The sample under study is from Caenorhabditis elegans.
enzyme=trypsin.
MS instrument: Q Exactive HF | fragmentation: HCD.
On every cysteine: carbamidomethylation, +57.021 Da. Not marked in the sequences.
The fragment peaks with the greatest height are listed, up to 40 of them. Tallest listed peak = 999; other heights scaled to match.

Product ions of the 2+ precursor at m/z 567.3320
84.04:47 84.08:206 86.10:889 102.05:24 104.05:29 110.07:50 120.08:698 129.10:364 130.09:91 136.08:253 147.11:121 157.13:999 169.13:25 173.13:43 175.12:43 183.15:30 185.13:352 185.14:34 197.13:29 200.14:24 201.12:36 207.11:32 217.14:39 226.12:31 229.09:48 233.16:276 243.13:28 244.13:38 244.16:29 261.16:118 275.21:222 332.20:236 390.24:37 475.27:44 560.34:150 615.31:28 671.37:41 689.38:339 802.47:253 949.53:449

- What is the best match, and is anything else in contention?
  AIFLEGLDKK, 0.99

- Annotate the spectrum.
  Imm-E-H2O at 84.04, Imm-K-NH3 at 84.08, Imm-L/I at 86.10, Imm-E at 102.05, Imm-F at 120.08, y1-H2O at 129.10, y1-NH3 at 130.09, y1 at 147.11, a2 at 157.13, b2 at 185.13, internal IF-CO at 233.16, internal LE at 243.13, internal DK at 244.13, internal IF at 261.16, y2 at 275.21, b3 at 332.20, y3 at 390.24, y8++ at 475.27, y5 at 560.34, y6-H2O at 671.37, y6 at 689.38, y7 at 802.47, y8 at 949.53

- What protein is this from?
  ADP/ATP translocase (Q17407), residues 101 to 110 (other genes whose proteins hold it: 1).

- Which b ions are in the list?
  b2 and b3.